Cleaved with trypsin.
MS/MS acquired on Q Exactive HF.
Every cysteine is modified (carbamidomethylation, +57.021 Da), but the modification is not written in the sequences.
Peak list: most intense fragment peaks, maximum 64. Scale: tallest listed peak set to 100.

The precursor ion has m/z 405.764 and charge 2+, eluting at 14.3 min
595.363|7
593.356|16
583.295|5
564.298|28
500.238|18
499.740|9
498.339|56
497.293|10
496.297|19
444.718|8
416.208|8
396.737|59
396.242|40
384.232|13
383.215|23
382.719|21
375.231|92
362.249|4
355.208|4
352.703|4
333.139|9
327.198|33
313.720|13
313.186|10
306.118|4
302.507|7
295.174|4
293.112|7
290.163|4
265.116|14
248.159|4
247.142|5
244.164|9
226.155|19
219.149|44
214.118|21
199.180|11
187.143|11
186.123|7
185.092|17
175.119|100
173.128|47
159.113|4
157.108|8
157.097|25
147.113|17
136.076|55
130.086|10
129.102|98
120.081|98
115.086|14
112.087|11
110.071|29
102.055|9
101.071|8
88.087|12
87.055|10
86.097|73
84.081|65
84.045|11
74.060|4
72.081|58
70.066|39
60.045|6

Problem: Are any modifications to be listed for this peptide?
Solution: No reportable modification.

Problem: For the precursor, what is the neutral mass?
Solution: Neutral mass = 2 × (m/z − 1.00728) = 809.513 Da.

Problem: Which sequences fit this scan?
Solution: SPKPIIR
Confidence: 85%
Alternative assignments: another sequence or form, probability 15%

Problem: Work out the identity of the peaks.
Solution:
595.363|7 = ?
593.356|16 = ?
583.295|5 = ?
564.298|28 = ?
500.238|18 = ?
499.740|9 = ?
498.339|56 = y4
497.293|10 = ?
496.297|19 = ?
444.718|8 = ?
416.208|8 = ?
396.737|59 = ?
396.242|40 = ?
384.232|13 = ?
383.215|23 = ?
382.719|21 = ?
375.231|92 = ?
362.249|4 = y6^2
355.208|4 = ?
352.703|4 = ?
333.139|9 = ?
327.198|33 = ?
313.720|13 = y5^2
313.186|10 = b3
306.118|4 = ?
302.507|7 = ?
295.174|4 = b3-18
293.112|7 = ?
290.163|4 = ?
265.116|14 = ?
248.159|4 = ?
247.142|5 = ?
244.164|9 = ?
226.155|19 = ?
219.149|44 = ?
214.118|21 = ?
199.180|11 = ?
187.143|11 = ?
186.123|7 = ?
185.092|17 = b2
175.119|100 = y1
173.128|47 = ?
159.113|4 = ?
157.108|8 = y1-18
157.097|25 = a2
147.113|17 = ?
136.076|55 = ?
130.086|10 = ?
129.102|98 = ?
120.081|98 = ?
115.086|14 = ?
112.087|11 = immonium R-17
110.071|29 = ?
102.055|9 = ?
101.071|8 = ?
88.087|12 = ?
87.055|10 = ?
86.097|73 = immonium L/I
84.081|65 = immonium K-17
84.045|11 = ?
74.060|4 = ?
72.081|58 = ?
70.066|39 = immonium P
60.045|6 = a1